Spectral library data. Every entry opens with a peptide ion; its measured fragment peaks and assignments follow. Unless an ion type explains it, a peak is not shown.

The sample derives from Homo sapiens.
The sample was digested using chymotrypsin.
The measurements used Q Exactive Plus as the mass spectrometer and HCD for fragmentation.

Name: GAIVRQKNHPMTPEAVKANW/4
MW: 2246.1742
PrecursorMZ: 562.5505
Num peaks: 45
101.071 20 a2
110.072 17 immonium H
129.066 14 b2
143.118 7 internal-AV-CO
159.091 67 immonium W
171.112 5 internal-AV
199.107 21 internal-TP
201.105 10 internal-PM-CO
205.097 21 y1
227.102 27 internal-PE
229.099 10 internal-PM
242.149 9 b3
298.138 9 internal-PEA
299.207 6 internal-AVK
312.137 11 internal-PMT-H2O
319.139 7 y2
330.148 15 internal-PMT
370.244 12 internal-AVKA
397.208 7 internal-PEAV
445.243 6 b12^3
445.576 6 b12^3+i
449.231 7 y8-NH3^2
457.740 33 y8^2
494.280 10 b9-NH3^2
501.243 8 y4-NH3
502.790 83 b9^2
518.271 32 y4
600.312 7 y5-NH3
608.323 6 b11-NH3^2
616.836 31 b11^2
617.339 46 y5
658.356 56 b12-H2O^2
667.361 100 b12^2
671.352 10 y6-NH3
688.377 43 y6
771.396 6 b14-H2O^2
771.898 7 b14-NH3^2
780.408 24 b14^2
799.401 8 y7-H2O
807.414 7 b15-NH3^2
815.925 29 b15^2
817.418 19 y7
865.460 19 b16^2
914.471 9 y8
1004.572 21 b9
P(correct): 99%

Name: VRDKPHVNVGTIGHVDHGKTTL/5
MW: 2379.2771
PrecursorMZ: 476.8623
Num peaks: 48
110.072 60 immonium H
132.102 30 y1
167.093 12 internal-GH-CO
186.124 19 internal-GK
195.087 39 internal-GH
203.103 13 internal-TT
214.118 14 internal-VN
233.150 17 y2
294.155 12 internal-GHV
316.179 9 b8^3
328.690 7 y6^2
334.194 18 y3
336.513 8 y9^3
355.521 7 y10^3
367.209 38 b6^2
371.204 15 b3
393.216 10 y11^3
401.891 9 b11^3
409.182 11 internal-GHVD
416.747 30 b7^2
435.737 9 y8^2
465.251 47 b8-NH3^2
473.257 28 parent-H2O^5
473.460 42 parent-NH3^5
473.663 29 parent-NH3^5+i
473.764 100 b8^2
473.861 14 parent-NH3^5+2i
499.300 12 b4
504.268 24 y9^2
519.314 19 y5
523.298 43 b9^2
532.777 89 y10^2
543.295 15 b10-NH3^2
551.809 72 b10^2
575.647 21 b16^3
580.319 21 y11-H2O^2
589.320 32 y11^2
593.328 48 b11-H2O^2
602.333 71 b11^2
639.844 15 y12^2
656.371 14 y6
659.353 11 y13-H2O^2
668.354 15 y13^2
678.382 15 b13-H2O^2
687.384 13 b13^2
733.413 7 b6
771.396 14 y7
870.466 15 y8
P(correct): 99%

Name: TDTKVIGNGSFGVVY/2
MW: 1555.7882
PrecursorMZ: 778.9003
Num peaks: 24
120.081 100 immonium F
136.075 39 immonium Y
182.081 59 y1
217.082 13 b2
256.165 11 internal-GVV
263.140 12 y2-H2O
281.149 83 y2
304.165 14 internal-FGV
329.217 9 internal-TKV
446.230 15 b4
478.241 13 b10-H2O^2
527.284 15 b5-H2O
545.297 32 b5
580.284 11 b12-H2O^2
580.786 16 b12-NH3^2
589.290 11 b12^2
630.320 38 b13-NH3^2
658.377 31 b6
955.472 61 b10-H2O
973.485 17 b10
1159.561 13 b12-H2O
1160.548 16 b12-NH3
1177.586 53 b12
1276.656 26 b13
P(correct): 99%

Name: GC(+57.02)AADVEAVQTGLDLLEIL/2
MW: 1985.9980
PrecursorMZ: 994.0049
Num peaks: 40
102.055 7 immonium E
132.102 42 y1
133.043 10 immonium C(cam)
201.123 12 internal-VE-CO
215.139 47 internal-LE-CO
218.059 34 b2
225.124 10 internal-LE-H2O
227.175 20 y2-H2O
229.118 22 internal-VE
243.133 84 internal-LE
245.185 100 y2
258.108 8 internal-AAD
286.139 18 internal-ADV
289.096 58 b3
342.202 22 internal-LDL
356.217 40 y3-H2O
357.174 8 internal-AADV
360.132 28 b4
374.227 8 y3
387.186 30 internal-TGLD
399.224 13 internal-VEAV
415.182 18 internal-ADVE
418.138 19 internal-C(+57.02)AAD
457.148 28 b5-H2O
471.244 24 internal-DLLE
475.159 44 b5
556.217 18 b6-H2O
574.227 89 b6
685.256 13 b7-H2O
703.270 55 b7
756.295 18 b8-H2O
774.305 66 b8
845.376 10 a9
873.374 82 b9
1001.430 24 b10
1102.481 20 b11
1159.497 10 b12
1272.596 14 b13
1387.616 72 b14
1500.694 26 b15
P(correct): 99%